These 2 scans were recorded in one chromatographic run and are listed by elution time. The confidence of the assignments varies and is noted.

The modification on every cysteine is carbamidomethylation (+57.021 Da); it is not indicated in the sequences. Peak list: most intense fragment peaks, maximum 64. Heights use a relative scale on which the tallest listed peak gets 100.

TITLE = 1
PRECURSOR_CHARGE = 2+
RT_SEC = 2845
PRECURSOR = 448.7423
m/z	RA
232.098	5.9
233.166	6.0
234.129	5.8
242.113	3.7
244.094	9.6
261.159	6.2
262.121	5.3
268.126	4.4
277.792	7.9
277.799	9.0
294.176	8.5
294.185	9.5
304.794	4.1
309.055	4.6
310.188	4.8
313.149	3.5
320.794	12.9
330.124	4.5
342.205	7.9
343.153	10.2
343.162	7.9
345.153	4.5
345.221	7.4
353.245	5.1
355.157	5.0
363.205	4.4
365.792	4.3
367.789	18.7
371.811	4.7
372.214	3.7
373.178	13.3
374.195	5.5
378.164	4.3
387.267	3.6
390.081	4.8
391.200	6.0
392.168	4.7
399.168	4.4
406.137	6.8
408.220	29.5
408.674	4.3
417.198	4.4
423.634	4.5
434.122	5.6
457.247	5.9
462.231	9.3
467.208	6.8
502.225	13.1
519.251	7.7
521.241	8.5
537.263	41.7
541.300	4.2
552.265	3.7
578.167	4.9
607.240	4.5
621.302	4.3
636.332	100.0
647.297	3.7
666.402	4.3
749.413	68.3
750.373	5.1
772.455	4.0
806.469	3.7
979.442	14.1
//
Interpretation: FLVENFK, good, 90%
Modified residues: none
Calculated mass: 895.4804 Da
Order not fixed by the main ion series: none
Matched peaks: 636.332 [y5], 749.413 [y6], 537.263 [y4], 408.220 [y3], 244.094 [internal EN], 294.185 [y2], 343.162 [internal VEN], 519.251 [y4-H2O], 261.159 [b2], 233.166 [a2], 391.200 [y3-NH3], 750.373 [b6]

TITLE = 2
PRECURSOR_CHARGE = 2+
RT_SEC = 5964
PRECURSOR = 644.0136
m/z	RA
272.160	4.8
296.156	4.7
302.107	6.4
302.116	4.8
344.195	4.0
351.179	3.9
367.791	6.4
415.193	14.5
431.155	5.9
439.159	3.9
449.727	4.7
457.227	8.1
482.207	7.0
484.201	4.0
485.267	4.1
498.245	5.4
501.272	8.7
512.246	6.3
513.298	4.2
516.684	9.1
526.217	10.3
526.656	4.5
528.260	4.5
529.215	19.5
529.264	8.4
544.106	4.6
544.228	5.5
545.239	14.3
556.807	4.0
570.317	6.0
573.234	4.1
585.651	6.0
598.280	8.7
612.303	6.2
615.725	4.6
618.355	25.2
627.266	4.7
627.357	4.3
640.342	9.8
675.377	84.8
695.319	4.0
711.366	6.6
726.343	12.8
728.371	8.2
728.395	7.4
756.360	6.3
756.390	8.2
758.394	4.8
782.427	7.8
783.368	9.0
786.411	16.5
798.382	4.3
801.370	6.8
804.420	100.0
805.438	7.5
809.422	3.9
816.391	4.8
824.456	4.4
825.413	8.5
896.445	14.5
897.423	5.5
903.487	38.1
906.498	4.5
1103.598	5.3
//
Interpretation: no confident match

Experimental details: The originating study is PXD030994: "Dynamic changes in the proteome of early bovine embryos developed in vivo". Source species: Bos taurus. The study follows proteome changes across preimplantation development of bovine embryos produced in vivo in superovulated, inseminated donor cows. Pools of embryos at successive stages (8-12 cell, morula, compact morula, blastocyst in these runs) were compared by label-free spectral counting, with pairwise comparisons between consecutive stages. Experimental condition: strain: Holstein (donor dams); material: pooled embryos; setting: developed in vivo; time: blastocyst. The digesting enzyme was trypsin. MS/MS acquired on timsTOF Pro.